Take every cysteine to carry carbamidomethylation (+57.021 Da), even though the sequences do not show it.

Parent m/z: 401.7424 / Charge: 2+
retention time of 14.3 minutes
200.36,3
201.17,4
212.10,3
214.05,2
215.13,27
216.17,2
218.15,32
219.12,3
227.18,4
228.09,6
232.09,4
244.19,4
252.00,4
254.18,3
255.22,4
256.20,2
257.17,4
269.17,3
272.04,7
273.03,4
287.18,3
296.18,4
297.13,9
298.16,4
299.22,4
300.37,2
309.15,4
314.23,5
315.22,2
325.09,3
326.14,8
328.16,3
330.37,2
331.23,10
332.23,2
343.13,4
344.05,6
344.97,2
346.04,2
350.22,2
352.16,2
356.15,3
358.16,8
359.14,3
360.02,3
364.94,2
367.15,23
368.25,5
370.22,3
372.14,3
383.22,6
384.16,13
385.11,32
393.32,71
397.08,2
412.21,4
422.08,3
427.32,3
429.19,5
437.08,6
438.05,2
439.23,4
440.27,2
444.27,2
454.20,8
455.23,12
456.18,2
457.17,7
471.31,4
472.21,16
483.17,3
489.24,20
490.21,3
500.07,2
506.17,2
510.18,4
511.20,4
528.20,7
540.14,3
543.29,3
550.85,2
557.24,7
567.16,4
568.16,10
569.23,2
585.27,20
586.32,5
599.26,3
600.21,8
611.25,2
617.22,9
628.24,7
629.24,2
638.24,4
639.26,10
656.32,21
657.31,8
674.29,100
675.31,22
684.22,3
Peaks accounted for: 674.29 y7; 218.15 y2; 675.31 y7 M+1; 656.32 b7; 585.27 b6; 489.24 y5; 472.21 b5; 384.16 b4-17; 455.23 b5-17; 331.23 y3; 568.16 b6-17; 639.26 b7-17; 617.22 y6; 297.13 b3-17; 454.20 b5-18; 586.32 b6 M+1; 490.21 y5 M+1; 599.26 y6-18; 569.23 b6-17 M+1; 456.18 b5-17 M+1
Peptide: KGQSALAK (prob. 0.99)
Theoretical neutral mass: 801.4709 Da | Bonds covered: 6 of 7 | Source protein: ABC transporter glutamine-binding protein GlnH (glnH, O34563) | Species: Bacillus subtilis

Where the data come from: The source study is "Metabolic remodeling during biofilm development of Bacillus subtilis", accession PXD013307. Sampled organism(s): Bacillus subtilis subsp. subtilis NCIB 3610 = ATCC 6051 = DSM 10. The protein sample was treated with trypsin for digestion. Fragmentation = HCD. Low-resolution MS/MS; allow 0.5 m/z on fragment masses.